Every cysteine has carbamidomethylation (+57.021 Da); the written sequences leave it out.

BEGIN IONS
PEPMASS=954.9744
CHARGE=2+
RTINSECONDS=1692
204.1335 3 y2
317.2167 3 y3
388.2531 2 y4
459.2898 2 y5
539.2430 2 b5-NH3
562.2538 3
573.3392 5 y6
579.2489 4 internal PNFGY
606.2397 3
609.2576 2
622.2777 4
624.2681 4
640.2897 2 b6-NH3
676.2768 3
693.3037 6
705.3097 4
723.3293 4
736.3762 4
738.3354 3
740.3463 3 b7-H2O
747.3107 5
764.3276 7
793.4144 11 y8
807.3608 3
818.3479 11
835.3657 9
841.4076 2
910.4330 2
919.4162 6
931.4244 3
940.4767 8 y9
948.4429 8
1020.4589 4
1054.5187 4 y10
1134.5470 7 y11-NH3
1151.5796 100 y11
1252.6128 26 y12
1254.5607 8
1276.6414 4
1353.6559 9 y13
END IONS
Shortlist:
  VLDNNTTPNFGYNAAIGK, 99%
Chemical formula: C84H129N23O28; Theoretical neutral mass: 1907.9377 Da; Mass error: -1.8 ppm; Intensity explained: 63%; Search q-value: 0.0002; Neutral mass: 1907.934 Da; Stretches of unproven order: V1-N5, G11-Y12, G17-K18

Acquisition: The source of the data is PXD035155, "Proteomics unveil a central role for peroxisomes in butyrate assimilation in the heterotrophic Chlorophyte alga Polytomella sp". Sample source (organism): Polytomella sp. SAG 198.80. Protease: trypsin. Instrument = Q Exactive HF.